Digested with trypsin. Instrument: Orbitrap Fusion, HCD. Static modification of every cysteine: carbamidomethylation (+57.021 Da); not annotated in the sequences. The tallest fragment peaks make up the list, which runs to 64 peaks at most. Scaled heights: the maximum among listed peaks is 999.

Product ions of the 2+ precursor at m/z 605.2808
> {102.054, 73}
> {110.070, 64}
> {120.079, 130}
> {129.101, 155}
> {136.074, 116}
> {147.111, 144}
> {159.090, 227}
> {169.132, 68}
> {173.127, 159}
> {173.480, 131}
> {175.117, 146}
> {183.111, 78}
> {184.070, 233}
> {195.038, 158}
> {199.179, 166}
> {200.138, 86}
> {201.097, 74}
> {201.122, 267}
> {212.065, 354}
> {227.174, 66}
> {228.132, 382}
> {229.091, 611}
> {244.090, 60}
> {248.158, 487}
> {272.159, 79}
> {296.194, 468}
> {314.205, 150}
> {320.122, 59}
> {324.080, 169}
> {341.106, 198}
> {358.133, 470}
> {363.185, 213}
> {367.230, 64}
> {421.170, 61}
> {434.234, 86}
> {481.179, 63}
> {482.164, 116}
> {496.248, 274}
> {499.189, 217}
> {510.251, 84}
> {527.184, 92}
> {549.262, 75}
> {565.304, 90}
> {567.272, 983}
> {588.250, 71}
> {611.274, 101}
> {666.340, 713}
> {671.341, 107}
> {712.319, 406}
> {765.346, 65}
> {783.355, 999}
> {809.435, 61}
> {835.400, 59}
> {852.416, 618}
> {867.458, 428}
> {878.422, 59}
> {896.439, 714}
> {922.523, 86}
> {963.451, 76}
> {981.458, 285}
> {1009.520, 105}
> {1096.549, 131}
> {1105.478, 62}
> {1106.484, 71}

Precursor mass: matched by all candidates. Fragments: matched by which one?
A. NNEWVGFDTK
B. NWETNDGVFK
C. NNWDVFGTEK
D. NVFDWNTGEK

(A)

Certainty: confident
Interpreted peaks: 102.054 (imm(E)), 120.079 (imm(F)), 129.101 (y1-H2O), 147.111 (y1), 159.090 (imm(W)), 201.097 (a2), 212.065 (b2-NH3), 229.091 (b2), 244.090 (int. NE), 248.158 (y2), 320.122 (int. GFD), 341.106 (b3-NH3), 358.133 (b3), 363.185 (y3), 421.170 (int. GFDT), 510.251 (y4), 527.184 (b4-NH3), 549.262 (y5-H2O), 567.272 (y5), 666.340 (y6), 852.416 (y7), 963.451 (y8-H2O), 981.458 (y8)
Likely also present: LSIIATDASYR, 2+, precursor 605.33. Ions: 175.117 (y1), 201.122 (b2), 314.205 (b3), 496.248 (y4), 611.274 (y5), 712.319 (y6), 783.355 (y7), 896.439 (y8), 1009.520 (y9), 1096.549 (y10)